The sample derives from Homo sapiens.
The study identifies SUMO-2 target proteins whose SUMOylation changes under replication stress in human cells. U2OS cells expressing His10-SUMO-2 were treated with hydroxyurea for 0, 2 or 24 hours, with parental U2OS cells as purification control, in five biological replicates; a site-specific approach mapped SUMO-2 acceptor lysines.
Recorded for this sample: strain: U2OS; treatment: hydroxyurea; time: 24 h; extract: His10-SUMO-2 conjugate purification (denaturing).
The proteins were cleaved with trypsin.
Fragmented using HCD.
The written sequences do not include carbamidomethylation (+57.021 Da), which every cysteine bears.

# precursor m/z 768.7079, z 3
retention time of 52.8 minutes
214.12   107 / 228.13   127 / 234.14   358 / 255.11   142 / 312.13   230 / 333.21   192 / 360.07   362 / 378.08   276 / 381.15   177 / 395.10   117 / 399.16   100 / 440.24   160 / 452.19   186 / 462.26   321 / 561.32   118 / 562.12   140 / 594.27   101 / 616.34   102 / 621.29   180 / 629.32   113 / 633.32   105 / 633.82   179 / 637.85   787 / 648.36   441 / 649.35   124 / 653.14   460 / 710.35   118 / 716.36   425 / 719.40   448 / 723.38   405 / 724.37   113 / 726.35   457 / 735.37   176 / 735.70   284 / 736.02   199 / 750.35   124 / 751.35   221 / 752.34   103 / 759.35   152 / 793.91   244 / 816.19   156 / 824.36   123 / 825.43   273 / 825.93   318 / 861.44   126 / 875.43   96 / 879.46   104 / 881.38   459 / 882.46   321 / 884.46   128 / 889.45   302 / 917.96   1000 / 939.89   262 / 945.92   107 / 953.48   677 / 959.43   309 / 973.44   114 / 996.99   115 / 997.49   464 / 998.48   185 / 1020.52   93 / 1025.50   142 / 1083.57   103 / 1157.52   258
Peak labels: 440.24: y10^2; 723.38: y15^2; 889.45: y19^2; 917.96: y20^2 +G; 953.48: y21^2 +A; 996.99: y22^2 +S; 1025.50: y23^2 +G; 716.36: y24^3 +P; 735.37: y25^3 +G; 255.11: b3 +[Carbamyl]-GGP; 312.13: b4 +G; 399.16: b5 +S; 621.29: b14^2; 381.15: b5-H2O; 452.19: b6-H2O; 735.70: y25^3 M+1
Top candidate: [Carbamyl]-GGPGSAGGAGFPREPSPPQAGPGGAK, 0.90
Modifications: carbamylation on the N-terminus | Molecular formula: C98H150N32O33 | Calculated monoisotopic mass: 2303.1043 Da | Error: -1.1 ppm | Explained intensity: 31% | Bonds covered: 10 of 25 | Protein: Transcription factor MafA (MAFA, Q8NHW3) | Residues: 321-346 | Neutral mass: 2303.102 Da | Order not shown by the fragments: G8-F11, P12-E14, P15-S16, P17-K26